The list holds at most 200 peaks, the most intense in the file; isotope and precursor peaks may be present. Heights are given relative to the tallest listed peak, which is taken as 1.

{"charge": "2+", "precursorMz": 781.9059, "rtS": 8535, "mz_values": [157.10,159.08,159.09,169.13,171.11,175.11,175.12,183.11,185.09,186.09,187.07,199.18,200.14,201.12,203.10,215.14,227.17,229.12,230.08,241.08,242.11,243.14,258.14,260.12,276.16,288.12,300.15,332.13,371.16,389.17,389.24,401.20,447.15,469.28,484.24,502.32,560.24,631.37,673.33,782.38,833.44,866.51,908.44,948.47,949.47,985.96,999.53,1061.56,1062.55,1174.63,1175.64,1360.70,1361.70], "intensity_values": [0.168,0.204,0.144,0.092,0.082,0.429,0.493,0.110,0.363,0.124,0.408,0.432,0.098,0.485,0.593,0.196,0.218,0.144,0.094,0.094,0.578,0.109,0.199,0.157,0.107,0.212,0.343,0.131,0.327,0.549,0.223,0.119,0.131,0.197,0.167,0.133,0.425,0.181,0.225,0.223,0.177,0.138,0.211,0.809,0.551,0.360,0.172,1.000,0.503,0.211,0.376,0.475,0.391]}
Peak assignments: 276.16 y_2+ +EK | 389.24 y_3+ +I | 502.32 y_4+ +I | 631.37 y_5+ +E | 833.44 y_7+ +CV | 948.47 y_8+ +D | 1061.56 y_9+ +L | 1174.63 y_10+ +I | 1360.70 y_12+ +GE | 203.10 b_2+ +TT | 260.12 b_3+ +G | 389.17 b_4+ +E | 258.14 y_2-H2O+ | 185.09 b_2-H2O+ | 242.11 b_3-H2O+ | 371.16 b_4-H2O+ | 484.24 b_5-H2O+ | 175.11 a_2+ | 159.08 internal-TG | 187.07 internal-GE | 199.18 internal-IL-CO | 201.12 internal-LD-CO | 215.14 internal-EI-CO | 227.17 internal-IL | 229.12 internal-LD | 243.14 internal-EI | 288.12 internal-TGE | 300.15 internal-GEI | 332.13 internal-LDC | 401.20 internal-TGEI | 447.15 internal-DCVE | 949.47 y_8+ M+1 | 1361.70 y_12+ M+1
Suggested sequence: TTGEILDCVEIIEK
Conf.: very strong
Mods: none; Precursor error: +4.0 ppm; Bond coverage: 10 of 13; From protein: 60S ribosomal protein L18a (RL18a, B8BZG7); Residues: 57-70; Order not fixed by the main ion series: C8-V9, E13-K14

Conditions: Log-phase biomass pooled from duplicate cultures; SDS/HEPES lysis, DTT/iodoacetamide, magnetic bead (SP3-like) cleanup, overnight trypsin digestion; reverse-phase LC-MS/MS on a Q Exactive, technical triplicate injections, spectral counting. Protease used: trypsin. Analysis was carried out on Q Exactive.